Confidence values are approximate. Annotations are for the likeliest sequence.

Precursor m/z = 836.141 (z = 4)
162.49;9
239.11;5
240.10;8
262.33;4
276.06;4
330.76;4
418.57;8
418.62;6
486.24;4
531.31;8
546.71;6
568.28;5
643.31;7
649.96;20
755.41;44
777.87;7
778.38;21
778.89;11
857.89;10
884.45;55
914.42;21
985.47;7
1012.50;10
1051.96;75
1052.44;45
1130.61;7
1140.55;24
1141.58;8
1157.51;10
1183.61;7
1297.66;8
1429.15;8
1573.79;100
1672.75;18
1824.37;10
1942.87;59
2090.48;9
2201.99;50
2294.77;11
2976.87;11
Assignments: y4 (568.28), y9 (1183.61), y10 +N (1297.66), y12^2 +QE (777.87), y13^2 +C[+57.0215] (857.89), y14^2 +L (914.42), y15 +D (1942.87), y16^2 +C[+57.0215] (1051.96), y17 +V (2201.99), b6 (755.41), b7 +E (884.45), b8 +Q (1012.50), b9 +Q (1140.55), C[+57.0215]D internal (276.06)
Top hit: NRIEELEQQVC[+57.0215]DLC[+57.0215]QENVC[+57.0215]LKDQHQR
Estimated confidence: highly likely, 90%
Chemical formula: C134H221N45O49S3 | Monoisotopic mass: 3340.5347 Da | Intensity explained: 51% | Cleavages seen: 12 of 25 | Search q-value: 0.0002 | Measured neutral mass: 3340.535 Da | Residues whose order the peaks leave open: N1-L6, Q15-E16, V18-D22, Q23-R26

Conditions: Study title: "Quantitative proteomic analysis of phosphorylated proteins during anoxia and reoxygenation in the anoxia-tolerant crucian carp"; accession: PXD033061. Sample organism: Carassius carassius. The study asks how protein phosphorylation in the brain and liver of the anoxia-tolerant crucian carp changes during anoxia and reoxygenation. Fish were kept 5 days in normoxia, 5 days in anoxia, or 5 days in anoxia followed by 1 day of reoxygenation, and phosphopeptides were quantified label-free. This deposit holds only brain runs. Sample details: material: brain; extract: phosphopeptides (TiO2 enrichment). Digest: trypsin. What were the spectra measured on? Q Exactive.